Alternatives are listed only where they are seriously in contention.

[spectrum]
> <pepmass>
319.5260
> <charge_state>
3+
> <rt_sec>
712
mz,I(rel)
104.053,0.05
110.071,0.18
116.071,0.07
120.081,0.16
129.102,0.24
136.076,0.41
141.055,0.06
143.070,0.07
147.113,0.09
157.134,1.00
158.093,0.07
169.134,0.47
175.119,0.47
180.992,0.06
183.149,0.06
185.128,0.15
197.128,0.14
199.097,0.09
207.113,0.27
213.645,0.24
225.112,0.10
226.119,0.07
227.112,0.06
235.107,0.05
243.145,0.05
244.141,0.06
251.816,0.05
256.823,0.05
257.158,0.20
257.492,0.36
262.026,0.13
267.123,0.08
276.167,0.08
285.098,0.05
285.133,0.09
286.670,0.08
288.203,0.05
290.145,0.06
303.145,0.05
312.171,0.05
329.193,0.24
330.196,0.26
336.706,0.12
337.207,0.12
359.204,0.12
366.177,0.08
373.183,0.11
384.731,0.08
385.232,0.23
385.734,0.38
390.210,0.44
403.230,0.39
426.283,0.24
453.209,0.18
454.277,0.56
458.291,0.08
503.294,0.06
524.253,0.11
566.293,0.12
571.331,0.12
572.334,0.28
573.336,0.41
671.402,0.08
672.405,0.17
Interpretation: SRPIINTR [98%]
Chemical formula: C40H73N15O12
Mass error: -0.1 ppm
Explained intensity: 20%
Backbone bonds with an ion: 5 of 7
Neutral mass: 955.556 Da
Residues the ladder does not order: S1-R2, P3-I4
Peak annotations:
158.093,y1-17
175.119,y1
227.112,b2-17
243.145,y4-18^2
244.141,b2
276.167,y2
373.183,y3-17
390.210,y3
426.283,a4
454.277,b4
503.294,y4

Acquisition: The protein sample was treated with trypsin for digestion. MS instrument: Orbitrap Exploris 480 | fragmentation: HCD.